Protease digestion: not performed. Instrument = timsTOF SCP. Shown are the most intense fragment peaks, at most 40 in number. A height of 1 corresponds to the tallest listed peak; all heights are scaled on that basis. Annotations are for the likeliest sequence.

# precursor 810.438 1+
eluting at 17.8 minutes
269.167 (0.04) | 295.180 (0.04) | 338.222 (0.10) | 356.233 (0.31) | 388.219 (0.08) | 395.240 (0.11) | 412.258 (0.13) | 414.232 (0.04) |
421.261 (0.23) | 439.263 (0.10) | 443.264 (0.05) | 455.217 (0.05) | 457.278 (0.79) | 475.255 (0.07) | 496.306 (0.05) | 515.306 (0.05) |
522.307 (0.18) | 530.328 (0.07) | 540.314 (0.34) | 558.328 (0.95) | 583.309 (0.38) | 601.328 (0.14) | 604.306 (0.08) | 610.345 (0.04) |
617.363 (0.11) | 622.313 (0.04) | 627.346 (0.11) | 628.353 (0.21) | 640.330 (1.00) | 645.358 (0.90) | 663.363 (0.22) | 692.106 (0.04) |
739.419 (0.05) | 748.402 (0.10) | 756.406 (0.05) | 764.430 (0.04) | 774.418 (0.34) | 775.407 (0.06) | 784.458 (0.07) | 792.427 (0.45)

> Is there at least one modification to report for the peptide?
No modification to report.

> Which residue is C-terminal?
F (phenylalanine).

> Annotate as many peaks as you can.
338.222 = b_4-H2O; 356.233 = b_4; 388.219 = int GKTT; 439.263 = b_5-H2O; 455.217 = y_4; 457.278 = b_5; 530.328 = a_6; 540.314 = b_6-H2O; 558.328 = b_6; 583.309 = y_5; 617.363 = a_7; 622.313 = y_6-H2O; 627.346 = b_7-H2O; 640.330 = y_6; 645.358 = b_7; 792.427 = precursor-H2O

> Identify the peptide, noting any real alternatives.
AVGKTTSF
Estimated confidence: confident
Next best: none in contention

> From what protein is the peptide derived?
Mucin-20 (MUC20, Q8N307), residues 559 to 566.

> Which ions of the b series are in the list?
b4, b5, b6 and b7.

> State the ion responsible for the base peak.
You are looking at y_6 at m/z 640.330, which corresponds to the last 6 residues (GKTTSF), charge 1+.

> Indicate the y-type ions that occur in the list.
y4, y5 and y6.